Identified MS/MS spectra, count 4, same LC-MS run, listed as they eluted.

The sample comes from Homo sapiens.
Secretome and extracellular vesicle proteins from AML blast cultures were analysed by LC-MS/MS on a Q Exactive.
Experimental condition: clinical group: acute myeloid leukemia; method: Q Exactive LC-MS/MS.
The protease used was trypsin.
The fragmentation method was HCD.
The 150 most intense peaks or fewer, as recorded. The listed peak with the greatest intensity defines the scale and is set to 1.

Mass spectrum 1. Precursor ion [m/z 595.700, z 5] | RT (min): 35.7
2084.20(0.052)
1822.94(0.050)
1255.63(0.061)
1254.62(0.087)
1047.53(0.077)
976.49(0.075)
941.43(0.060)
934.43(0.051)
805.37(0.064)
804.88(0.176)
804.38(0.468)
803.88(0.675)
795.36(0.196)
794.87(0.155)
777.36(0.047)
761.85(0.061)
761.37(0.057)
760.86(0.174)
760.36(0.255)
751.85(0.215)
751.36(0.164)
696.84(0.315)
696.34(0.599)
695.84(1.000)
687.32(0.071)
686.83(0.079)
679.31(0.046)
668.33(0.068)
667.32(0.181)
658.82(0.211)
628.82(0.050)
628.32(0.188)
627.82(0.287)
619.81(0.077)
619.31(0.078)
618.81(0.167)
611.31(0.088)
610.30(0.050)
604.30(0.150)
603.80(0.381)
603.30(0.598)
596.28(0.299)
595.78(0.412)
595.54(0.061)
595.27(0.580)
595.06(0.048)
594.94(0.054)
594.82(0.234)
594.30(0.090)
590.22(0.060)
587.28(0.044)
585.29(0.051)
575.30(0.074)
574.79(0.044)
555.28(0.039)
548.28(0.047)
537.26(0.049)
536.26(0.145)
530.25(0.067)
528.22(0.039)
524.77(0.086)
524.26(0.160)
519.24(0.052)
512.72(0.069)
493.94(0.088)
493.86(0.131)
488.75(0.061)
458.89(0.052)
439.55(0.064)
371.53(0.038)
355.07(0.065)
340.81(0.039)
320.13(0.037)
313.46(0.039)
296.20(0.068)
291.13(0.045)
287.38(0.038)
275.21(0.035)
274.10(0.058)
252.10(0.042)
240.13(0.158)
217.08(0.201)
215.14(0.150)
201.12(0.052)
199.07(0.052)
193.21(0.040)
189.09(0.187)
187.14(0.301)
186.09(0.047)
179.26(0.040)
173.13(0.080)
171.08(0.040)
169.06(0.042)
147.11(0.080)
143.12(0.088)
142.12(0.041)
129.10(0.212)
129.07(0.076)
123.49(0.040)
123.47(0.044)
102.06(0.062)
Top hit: LTVENSPKQEAGISEGQGTAGEEEEKKK picked at isotope +1
P(correct): 0.90
Mods: none | Formula: C123H205N35O50 | Share of listed intensity explained: 68% | Bond coverage: 12 of 27 | Species: Homo sapiens | Measured neutral mass: 2973.464 Da (M+1 peak)
Marked peaks:
* 147.11 = y1+
* 275.21 = y2+
* 976.49 = y8+
* 488.75 = y8++
* 1047.53 = y9+
* 524.26 = y9++
* 574.79 = y10++
* 603.30 = y11++
* 667.32 = y12++
* 695.84 = y13++
* 760.36 = y14++
* 803.88 = y15++
* 536.26 = y15+++
* 215.14 = b2+
* 1254.62 = b12+
* 627.82 = b12++
* 129.10 = y1-H2O+
* 658.82 = y12-NH3++
* 686.83 = y13-H2O++
* 687.32 = y13-NH3++
* 751.36 = y14-H2O++
* 751.85 = y14-NH3++
* 794.87 = y15-H2O++
* 795.36 = y15-NH3++
* 296.20 = b3-H2O+
* 555.28 = b10-NH3++
* 618.81 = b12-H2O++
* 187.14 = a2+
* 129.07 = int(AG)
* 173.13 = int(TV-CO)
* 186.09 = int(GQ)
* 189.09 = int(SE-CO)
* 199.07 = int(SE-H2O)
* 201.12 = int(TV)
* 217.08 = int(SE)
* 274.10 = int(SEG)
* 611.31 = int(PKQEAG)
* 102.06 = immonium E
* 603.80 = y11++ M+1
* 604.30 = y11++ M+2
* 619.31 = b12-H2O++ M+1
* 696.34 = y13++ M+1
* 696.84 = y13++ M+2
* 760.86 = y14++ M+1
* 761.37 = y14++ M+2
* 804.38 = y15++ M+1
* 804.88 = y15++ M+2
* 805.37 = y15++ M+3
* 1255.63 = b12+ M+1

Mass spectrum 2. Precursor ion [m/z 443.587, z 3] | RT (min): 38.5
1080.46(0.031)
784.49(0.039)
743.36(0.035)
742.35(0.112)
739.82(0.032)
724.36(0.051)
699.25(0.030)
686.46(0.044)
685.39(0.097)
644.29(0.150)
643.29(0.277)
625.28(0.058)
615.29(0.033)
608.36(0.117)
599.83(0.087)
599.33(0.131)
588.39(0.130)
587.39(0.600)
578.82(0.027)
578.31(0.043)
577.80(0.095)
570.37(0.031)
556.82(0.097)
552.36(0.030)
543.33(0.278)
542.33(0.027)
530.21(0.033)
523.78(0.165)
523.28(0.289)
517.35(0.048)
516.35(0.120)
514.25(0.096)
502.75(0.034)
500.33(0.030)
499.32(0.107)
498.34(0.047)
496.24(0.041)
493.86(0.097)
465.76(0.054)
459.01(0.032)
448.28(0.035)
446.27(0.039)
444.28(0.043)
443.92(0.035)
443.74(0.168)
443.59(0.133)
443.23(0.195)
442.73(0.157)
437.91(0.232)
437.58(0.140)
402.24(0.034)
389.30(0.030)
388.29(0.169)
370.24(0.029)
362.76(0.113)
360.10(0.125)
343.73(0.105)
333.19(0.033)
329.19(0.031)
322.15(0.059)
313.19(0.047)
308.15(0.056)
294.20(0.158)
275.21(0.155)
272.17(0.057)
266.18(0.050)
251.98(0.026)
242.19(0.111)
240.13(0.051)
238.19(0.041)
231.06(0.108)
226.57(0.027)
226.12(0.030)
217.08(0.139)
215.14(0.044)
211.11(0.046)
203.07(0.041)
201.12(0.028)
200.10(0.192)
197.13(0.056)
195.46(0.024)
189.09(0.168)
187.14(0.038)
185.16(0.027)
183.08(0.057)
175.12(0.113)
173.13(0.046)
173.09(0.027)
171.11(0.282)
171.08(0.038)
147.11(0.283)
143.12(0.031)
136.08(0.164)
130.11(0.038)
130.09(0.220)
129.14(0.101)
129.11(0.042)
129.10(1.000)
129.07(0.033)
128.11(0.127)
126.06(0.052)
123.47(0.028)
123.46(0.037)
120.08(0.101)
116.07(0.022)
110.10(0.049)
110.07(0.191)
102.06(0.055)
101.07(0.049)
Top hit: [Acetyl]-LKDDEVAQLKK
P(correct): 0.99
Mods: acetylation on the N-terminus | Formula: C58H101N15O20 | Share of listed intensity explained: 49% | Bond coverage: 9 of 10 | Species: Homo sapiens | Measured neutral mass: 1327.739 Da
Marked peaks:
* 147.11 = y1+
* 275.21 = y2+
* 388.29 = y3+
* 516.35 = y4+
* 587.39 = y5+
* 294.20 = y5++
* 686.46 = y6+
* 343.73 = y6++
* 465.76 = y8++
* 523.28 = y9++
* 514.25 = b4+
* 643.29 = b5+
* 322.15 = b5++
* 129.10 = y1-H2O+
* 130.09 = y1-NH3+
* 498.34 = y4-H2O+
* 499.32 = y4-NH3+
* 266.18 = b2-H2O+
* 496.24 = b4-H2O+
* 625.28 = b5-H2O+
* 128.11 = a1+
* 615.29 = a5+
* 437.58 = p-H2O+++
* 443.59 = p+++
* 313.19 = int(AQL)
* 360.10 = int(DDE)
* 370.24 = int(QLK)
* 101.07 = immonium Q
* 102.06 = immonium E
* 389.30 = y3+ M+1
* 443.92 = p+++ M+1
* 500.33 = y4-NH3+ M+1
* 517.35 = y4+ M+1
* 523.78 = y9++ M+1
* 588.39 = y5+ M+1
* 644.29 = b5+ M+1

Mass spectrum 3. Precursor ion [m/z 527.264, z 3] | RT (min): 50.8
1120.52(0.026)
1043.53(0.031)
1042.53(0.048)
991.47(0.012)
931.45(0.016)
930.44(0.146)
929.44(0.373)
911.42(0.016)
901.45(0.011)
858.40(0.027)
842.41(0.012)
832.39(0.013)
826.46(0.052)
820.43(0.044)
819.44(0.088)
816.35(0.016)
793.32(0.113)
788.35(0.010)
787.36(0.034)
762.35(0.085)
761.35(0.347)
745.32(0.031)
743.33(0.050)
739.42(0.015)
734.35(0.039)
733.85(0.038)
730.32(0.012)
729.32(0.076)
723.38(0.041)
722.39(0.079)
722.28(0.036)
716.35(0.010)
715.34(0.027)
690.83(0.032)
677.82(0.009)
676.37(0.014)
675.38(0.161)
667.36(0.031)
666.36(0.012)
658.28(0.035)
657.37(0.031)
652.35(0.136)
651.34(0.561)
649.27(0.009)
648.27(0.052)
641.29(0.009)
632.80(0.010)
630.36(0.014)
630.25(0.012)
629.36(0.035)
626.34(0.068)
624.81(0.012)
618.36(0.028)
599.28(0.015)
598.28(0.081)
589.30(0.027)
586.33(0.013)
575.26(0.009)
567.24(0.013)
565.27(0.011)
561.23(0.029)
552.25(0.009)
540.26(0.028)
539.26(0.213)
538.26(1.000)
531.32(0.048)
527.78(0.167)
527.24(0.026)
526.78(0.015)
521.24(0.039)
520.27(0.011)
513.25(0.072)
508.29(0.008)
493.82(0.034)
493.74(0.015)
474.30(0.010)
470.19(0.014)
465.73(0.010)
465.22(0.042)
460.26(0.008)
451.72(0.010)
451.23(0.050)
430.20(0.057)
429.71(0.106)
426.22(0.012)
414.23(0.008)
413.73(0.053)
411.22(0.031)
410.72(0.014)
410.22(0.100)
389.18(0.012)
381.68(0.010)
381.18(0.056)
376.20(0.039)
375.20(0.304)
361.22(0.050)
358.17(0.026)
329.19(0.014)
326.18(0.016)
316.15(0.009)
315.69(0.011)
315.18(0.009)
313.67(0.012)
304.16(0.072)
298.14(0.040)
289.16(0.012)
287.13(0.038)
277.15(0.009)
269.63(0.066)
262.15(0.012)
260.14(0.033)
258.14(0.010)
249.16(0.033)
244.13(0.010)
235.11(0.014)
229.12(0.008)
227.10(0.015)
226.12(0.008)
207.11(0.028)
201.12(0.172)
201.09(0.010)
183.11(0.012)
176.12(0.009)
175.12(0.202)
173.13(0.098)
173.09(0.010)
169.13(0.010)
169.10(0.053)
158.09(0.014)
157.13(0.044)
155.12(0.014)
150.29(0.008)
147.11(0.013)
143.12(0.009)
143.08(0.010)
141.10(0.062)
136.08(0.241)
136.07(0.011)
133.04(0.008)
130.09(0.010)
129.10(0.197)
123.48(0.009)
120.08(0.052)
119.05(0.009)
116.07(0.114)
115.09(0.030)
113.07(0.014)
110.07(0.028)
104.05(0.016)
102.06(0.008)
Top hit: LSMKEGDPAIYAER
P(correct): 0.99
Mods: none | Formula: C68H110N18O23S | Share of listed intensity explained: 66% | Bond coverage: 12 of 13 | Species: Homo sapiens | Measured neutral mass: 1578.770 Da
Marked peaks:
* 175.12 = y1+
* 304.16 = y2+
* 375.20 = y3+
* 538.26 = y4+
* 269.63 = y4++
* 651.34 = y5+
* 326.18 = y5++
* 819.44 = y7+
* 410.22 = y7++
* 991.47 = y9+
* 1120.52 = y10+
* 624.81 = y11++
* 733.85 = y13++
* 201.12 = b2+
* 460.26 = b4+
* 589.30 = b5+
* 761.35 = b7+
* 381.18 = b7++
* 858.40 = b8+
* 429.71 = b8++
* 929.44 = b9+
* 465.22 = b9++
* 1042.53 = b10+
* 158.09 = y1-NH3+
* 287.13 = y2-NH3+
* 358.17 = y3-NH3+
* 521.24 = y4-NH3+
* 552.25 = y10-NH3++
* 183.11 = b2-H2O+
* 743.33 = b7-H2O+
* 513.25 = b10-NH3++
* 173.13 = a2+
* 901.45 = a9+
* 141.10 = int(PA-CO)
* 169.10 = int(PA)
* 173.09 = int(AE-CO)
* 201.09 = int(AE)
* 207.11 = int(YA-CO)
* 235.11 = int(YA)
* 249.16 = int(IY-CO)
* 258.14 = int(KE)
* 260.14 = int(MK)
* 277.15 = int(IY)
* 102.06 = immonium E
* 104.05 = immonium M
* 136.08 = immonium Y
* 176.12 = y1+ M+1
* 376.20 = y3+ M+1
* 381.68 = b7++ M+1
* 410.72 = y7++ M+1
* 465.73 = b9++ M+1
* 539.26 = y4+ M+1
* 652.35 = y5+ M+1
* 734.35 = y13++ M+1
* 762.35 = b7+ M+1
* 930.44 = b9+ M+1
* 931.45 = b9+ M+2
* 1043.53 = b10+ M+1
Probable co-eluting peptide: KM[Oxidation]MADEALGSGLVSR (3+, m/z 527.60): y2+ 262.15, y3+ 361.22, y4+ 474.30, y5+ 531.32, y6+ 618.36, y7+ 675.38, b7+ 793.32

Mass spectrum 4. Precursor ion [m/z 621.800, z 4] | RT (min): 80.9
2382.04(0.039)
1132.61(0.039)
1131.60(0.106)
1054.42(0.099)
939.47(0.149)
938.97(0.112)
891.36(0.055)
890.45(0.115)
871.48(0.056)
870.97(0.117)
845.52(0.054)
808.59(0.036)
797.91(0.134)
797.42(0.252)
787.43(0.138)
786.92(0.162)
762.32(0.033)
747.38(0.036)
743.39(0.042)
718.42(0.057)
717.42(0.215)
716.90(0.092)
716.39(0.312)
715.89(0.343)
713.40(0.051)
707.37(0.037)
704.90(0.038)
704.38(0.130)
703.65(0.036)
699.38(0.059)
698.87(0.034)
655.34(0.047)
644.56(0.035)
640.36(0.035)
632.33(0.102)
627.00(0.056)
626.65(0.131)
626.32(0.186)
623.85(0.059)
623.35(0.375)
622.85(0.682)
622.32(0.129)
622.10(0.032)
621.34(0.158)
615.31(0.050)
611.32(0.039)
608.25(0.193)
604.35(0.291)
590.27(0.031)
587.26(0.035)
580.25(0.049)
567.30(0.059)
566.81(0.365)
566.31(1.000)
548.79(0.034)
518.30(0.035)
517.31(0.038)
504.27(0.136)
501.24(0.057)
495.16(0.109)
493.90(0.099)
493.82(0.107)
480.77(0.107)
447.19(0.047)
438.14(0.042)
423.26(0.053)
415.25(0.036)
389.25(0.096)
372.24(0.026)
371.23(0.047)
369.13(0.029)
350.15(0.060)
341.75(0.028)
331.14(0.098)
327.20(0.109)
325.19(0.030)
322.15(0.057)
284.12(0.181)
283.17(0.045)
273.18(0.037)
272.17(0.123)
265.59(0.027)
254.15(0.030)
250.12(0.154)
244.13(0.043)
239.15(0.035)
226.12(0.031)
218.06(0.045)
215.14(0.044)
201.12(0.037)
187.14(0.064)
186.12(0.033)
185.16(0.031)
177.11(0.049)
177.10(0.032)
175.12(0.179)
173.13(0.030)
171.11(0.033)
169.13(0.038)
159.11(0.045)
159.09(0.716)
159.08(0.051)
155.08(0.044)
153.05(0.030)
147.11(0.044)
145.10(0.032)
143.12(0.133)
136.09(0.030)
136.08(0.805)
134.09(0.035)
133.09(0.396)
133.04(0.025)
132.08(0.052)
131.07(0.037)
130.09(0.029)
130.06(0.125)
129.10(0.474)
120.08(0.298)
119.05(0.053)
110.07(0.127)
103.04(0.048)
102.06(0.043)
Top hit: NYC[Carbamidomethyl]GLPGEYWLGNDKISQLTR
P(correct): 0.90
Mods: carbamidomethylation on C3 | Formula: C110H166N30O34S | Share of listed intensity explained: 55% | Bond coverage: 15 of 20 | Species: Homo sapiens | Measured neutral mass: 2483.171 Da
Marked peaks:
* 175.12 = y1+
* 389.25 = y3+
* 517.31 = y4+
* 604.35 = y5+
* 717.42 = y6+
* 845.52 = y7+
* 423.26 = y7++
* 480.77 = y8++
* 1131.60 = y10+
* 566.31 = y10++
* 715.89 = y12++
* 797.42 = y13++
* 890.45 = y15++
* 938.97 = y16++
* 626.32 = y16+++
* 438.14 = b3+
* 495.16 = b4+
* 608.25 = b5+
* 762.32 = b7+
* 891.36 = b8+
* 1054.42 = b9+
* 186.12 = y3-H2O++
* 707.37 = y12-NH3++
* 250.12 = a2+
* 580.25 = a5+
* 143.12 = int(GL-CO)
* 155.08 = int(PG)
* 171.11 = int(GL)
* 173.13 = int(IS-CO)
* 201.12 = int(IS)
* 218.06 = int(C[Carbamidomethyl]G)
* 244.13 = int(DK)
* 284.12 = int(PGE)
* 322.15 = int(YW-CO)
* 331.14 = int(C[Carbamidomethyl]GL)
* 350.15 = int(YW)
* 447.19 = int(PGEY)
* 102.06 = immonium E
* 133.04 = immonium C(cam)
* 136.08 = immonium Y
* 159.09 = immonium W
* 566.81 = y10++ M+1
* 626.65 = y16+++ M+1
* 716.39 = y12++ M+1
* 716.90 = y12++ M+2
* 718.42 = y6+ M+1
* 797.91 = y13++ M+1
* 939.47 = y16++ M+1